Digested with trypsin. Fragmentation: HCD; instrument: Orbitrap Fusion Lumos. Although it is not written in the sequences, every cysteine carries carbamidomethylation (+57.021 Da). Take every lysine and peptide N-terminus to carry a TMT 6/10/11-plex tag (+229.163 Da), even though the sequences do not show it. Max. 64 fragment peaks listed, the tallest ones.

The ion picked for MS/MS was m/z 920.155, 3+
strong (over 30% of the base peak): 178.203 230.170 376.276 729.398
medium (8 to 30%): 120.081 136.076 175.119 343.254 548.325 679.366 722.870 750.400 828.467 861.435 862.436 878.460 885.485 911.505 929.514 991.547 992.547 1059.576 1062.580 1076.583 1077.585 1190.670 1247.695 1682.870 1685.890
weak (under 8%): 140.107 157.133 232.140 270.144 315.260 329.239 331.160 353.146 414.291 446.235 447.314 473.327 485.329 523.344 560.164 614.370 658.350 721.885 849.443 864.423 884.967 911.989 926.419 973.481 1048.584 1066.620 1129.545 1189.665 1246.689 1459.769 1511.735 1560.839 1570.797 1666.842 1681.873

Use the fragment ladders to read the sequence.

Neutral mass 2757.443 Da (precursor m/z 920.155, 3+).

Reading the y ions from the C-terminus, with water plus a proton (19.018) as the start:
y1 376.276: +357.258 = K(+229.16)
y3 548.325: +172.049 = a gap that fits D + G (order open)
y4 679.366: +131.041 = M
y5 750.400: +71.034 = A
y6 878.460: +128.060 = Q
y7 991.547: +113.087 = L/I
y8 1062.580: +71.033 = A
y? 1682.870: +620.290 = an unread stretch
Whole peptide (MH+) minus the last y ion: 1075.58 = an unread stretch

Reading from the N-terminal end, the b series starts at a proton (1.007):
b1 343.254: +342.247 = L/I with the terminal +229.16
b2 414.291: +71.037 = A
b3 485.329: +71.038 = A
b4 614.370: +129.041 = E
b5 729.398: +115.028 = D
b6 828.467: +99.069 = V
b7 929.514: +101.047 = T
b8 1076.583: +147.069 = F
b9 1189.665: +113.082 = L/I
b10 1246.689: +57.024 = G

Between the cleavages of b 1246.689 and y 1062.580, by the precursor mass: 450.19 = an unread stretch

These steps get as far as LAAEDVTFLG{450.19}ALQAM{172.049}K, leaving the gaps open. Mass does not tell L from I, so L stands for either.

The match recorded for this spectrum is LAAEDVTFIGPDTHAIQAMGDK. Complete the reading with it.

- PDTH: calculated 450.186, observed 450.19
- GD: calculated 172.048, observed 172.049
Whole peptide: calculated 2757.441 Da, measured 2757.443.

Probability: 0.99
Identified fragments: 120.081 is immonium F; 230.170 is intact tag; 315.260 is a(1); 343.254 is b(1); 376.276 is y(1); 414.291 is b(2); 485.329 is b(3); 548.325 is y(3); 614.370 is b(4); 679.366 is y(4); 729.398 is b(5); 750.400 is y(5); 828.467 is b(6); 861.435 is y(6)-NH3; 862.436 is y(6)-NH3 isotope; 878.460 is y(6); 911.505 is b(7)-H2O; 929.514 is b(7); 991.547 is y(7); 992.547 is y(7) isotope; 1048.584 is a(8); 1062.580 is y(8); 1076.583 is b(8); 1077.585 is b(8) isotope; 1189.665 is b(9); 1246.689 is b(10); 1247.695 is b(10) isotope; 1682.870 is y(14)